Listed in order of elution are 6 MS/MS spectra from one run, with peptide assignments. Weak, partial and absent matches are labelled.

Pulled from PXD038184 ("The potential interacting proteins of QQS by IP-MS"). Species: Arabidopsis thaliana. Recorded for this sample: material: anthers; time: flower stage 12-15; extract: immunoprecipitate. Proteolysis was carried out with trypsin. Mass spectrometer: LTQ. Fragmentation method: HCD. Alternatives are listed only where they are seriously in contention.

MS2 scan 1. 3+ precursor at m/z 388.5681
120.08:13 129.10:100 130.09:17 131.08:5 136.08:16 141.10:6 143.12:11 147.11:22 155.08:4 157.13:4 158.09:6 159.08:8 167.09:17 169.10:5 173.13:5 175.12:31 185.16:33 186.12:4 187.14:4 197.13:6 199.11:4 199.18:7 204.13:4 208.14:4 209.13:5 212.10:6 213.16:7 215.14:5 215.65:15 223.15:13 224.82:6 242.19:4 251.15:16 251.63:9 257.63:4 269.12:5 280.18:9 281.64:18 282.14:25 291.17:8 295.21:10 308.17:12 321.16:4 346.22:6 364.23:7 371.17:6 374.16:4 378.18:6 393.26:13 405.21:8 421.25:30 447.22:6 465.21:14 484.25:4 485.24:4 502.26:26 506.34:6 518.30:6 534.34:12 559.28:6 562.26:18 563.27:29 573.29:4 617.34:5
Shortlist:
#1 [+57.0215]-HLILKPNGSK - 0.50
#2 H[+57.0215]LILKPNGSK - 0.25
Localization is not certain.
Annotated peaks (first sequence):
ion	m/z
y1 +K	147.11
y3 +GS	291.17
y4 +N	405.21
y5 +P	502.26
y5++	251.63
b2 +[+57.0215]-HL	308.17
b3 +I	421.25
b4 +L	534.34
y1-H2O	129.10
y1-NH3	130.09
y5-H2O	484.25
y5-NH3	485.24
a1	167.09
a2	280.18
a3	393.26
a4	506.34
internal-PNG	269.12

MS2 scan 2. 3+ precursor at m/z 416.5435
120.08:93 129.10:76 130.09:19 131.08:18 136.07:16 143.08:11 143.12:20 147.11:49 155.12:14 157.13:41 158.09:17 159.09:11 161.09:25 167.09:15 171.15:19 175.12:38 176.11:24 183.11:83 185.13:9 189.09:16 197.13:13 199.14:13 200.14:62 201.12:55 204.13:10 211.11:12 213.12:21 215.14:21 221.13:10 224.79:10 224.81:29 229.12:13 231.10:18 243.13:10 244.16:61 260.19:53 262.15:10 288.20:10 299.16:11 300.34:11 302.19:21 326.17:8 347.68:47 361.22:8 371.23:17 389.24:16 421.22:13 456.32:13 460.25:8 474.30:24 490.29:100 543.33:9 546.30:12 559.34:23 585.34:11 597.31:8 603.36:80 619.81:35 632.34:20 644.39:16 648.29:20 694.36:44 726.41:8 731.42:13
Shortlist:
#1 FTSAFPH[+57.0215]VER - 0.35
#2 FTSAFPHVE[+57.0215]R - 0.35
Localization is not certain.
Annotated peaks (first sequence):
ion	m/z
y1 +R	175.12
y4 +H[+57.0215]VE	597.31
y4++	299.16
y5 +P	694.36
y5++	347.68
y6++ +F	421.22
y1-NH3	158.09
a2	221.13
Imm-F	120.08

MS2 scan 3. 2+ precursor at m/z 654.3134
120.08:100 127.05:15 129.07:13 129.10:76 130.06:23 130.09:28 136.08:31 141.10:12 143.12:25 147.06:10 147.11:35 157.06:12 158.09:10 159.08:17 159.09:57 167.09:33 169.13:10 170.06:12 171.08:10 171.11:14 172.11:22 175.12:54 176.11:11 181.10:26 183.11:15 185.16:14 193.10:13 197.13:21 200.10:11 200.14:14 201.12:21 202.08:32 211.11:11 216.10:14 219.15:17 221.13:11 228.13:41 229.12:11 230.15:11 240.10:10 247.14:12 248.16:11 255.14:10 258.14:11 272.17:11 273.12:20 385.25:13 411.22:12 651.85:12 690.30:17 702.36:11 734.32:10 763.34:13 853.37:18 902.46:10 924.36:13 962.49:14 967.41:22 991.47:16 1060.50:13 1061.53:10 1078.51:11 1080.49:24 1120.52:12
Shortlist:
#1 LNLNYEEAE[+57.0215]R - 0.25
#2 LNLNYEE[+57.0215]AER - 0.25
#3 LNLNYE[+57.0215]EAER - 0.25
Localization is not certain.
Annotated peaks (first sequence):
ion	m/z
y1 +R	175.12
y5	690.30
y6 +Y	853.37
y7 +N	967.41
y8 +L	1080.49
b2 +LN	228.13
y1-NH3	158.09
b2-NH3	211.11
a2	200.14
Imm-Y	136.08

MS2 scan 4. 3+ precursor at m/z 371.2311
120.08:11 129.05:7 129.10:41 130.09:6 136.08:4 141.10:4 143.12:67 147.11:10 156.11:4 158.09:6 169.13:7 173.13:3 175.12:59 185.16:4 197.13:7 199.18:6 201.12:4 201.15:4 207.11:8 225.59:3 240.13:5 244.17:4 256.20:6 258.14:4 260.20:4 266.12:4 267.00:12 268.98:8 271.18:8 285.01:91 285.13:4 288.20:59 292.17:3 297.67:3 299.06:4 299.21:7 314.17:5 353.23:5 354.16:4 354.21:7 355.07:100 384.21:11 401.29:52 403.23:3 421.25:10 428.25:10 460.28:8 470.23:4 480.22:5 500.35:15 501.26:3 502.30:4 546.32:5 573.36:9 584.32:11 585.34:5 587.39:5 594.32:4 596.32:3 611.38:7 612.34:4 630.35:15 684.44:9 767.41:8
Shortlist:
#1 [+57.0215]-LKEPSVLLR - 0.55
#2 LK[+57.0215]EPSVLLR - 0.10
#3 LKE[+57.0215]PSVLLR - 0.05
Localization is not certain.
Annotated peaks (first sequence):
ion	m/z
y1 +R	175.12
y2 +L	288.20
y3 +L	401.29
y3++	201.15
y4 +V	500.35
y5 +S	587.39
y6 +P	684.44
b2 +[+57.0215]-LK	299.21
b3 +E	428.25
y1-NH3	158.09
y2-NH3	271.18
b2-H2O++	141.10
b5-H2O	594.32
b5-H2O++	297.67
a1	143.12

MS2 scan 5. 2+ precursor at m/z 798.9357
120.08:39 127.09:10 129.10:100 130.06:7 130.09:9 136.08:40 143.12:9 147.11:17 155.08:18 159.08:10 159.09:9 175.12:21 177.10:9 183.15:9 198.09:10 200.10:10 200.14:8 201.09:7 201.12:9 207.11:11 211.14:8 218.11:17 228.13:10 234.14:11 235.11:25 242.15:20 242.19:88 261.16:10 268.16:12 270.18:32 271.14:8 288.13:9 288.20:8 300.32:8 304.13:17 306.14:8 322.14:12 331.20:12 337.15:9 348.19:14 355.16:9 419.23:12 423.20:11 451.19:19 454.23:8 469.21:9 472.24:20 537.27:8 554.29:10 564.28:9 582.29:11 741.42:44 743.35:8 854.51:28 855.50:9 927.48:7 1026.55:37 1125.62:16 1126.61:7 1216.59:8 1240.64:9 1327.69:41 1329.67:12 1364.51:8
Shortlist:
#1 [+57.0215]-VLSDVGDIPVQEIR - 0.65
Annotated peaks:
ion	m/z
y1 +R	175.12
y2 +I	288.20
y6	741.42
y7 +I	854.51
y9 +GD	1026.55
y10 +V	1125.62
y11 +D	1240.64
y12 +S	1327.69
b2 +[+57.0215]-VL	270.18
b4 +SD	472.24
b7 +VGD	743.35
b4-H2O	454.23
a1	129.10
a2	242.19
internal-IP-CO	183.15
internal-VQ-CO	200.14
internal-LS	201.12
internal-IP	211.14
internal-VQ	228.13

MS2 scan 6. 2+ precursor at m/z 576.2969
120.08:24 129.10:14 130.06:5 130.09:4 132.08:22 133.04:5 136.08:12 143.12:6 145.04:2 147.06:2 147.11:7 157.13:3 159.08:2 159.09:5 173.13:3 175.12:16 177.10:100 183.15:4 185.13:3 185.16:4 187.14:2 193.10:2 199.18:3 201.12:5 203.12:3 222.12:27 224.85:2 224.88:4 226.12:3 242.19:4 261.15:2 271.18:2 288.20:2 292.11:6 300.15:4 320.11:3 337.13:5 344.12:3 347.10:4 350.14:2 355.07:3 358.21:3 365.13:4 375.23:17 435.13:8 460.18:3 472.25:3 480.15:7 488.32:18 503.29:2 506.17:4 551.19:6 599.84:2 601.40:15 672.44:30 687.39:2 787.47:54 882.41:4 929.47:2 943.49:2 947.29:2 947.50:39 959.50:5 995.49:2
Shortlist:
#1 [+57.0215]-FC[+57.0215]DALISIR - 0.90
Calculated mass: 1150.5805 Da
Backbone bonds with an ion: 8 of 8
Annotated peaks:
ion	m/z
y1 +R	175.12
y2 +I	288.20
y3 +S	375.23
y4 +I	488.32
y5 +L	601.40
y6 +A	672.44
y7 +D	787.47
y8 +C[+57.0215]	947.50
b2 +[+57.0215]-FC[+57.0215]	365.13
b3 +D	480.15
b4 +A	551.19
y2-NH3	271.18
y3-NH3	358.21
a1	177.10
a2	337.13
internal-AL-CO	157.13
internal-IS-CO	173.13
internal-AL	185.13
internal-IS	201.12
internal-DAL	300.15
internal-C[+57.0215]DA	347.10
internal-C[+57.0215]DAL	460.18
Imm-F	120.08
Imm-C(cam)	133.04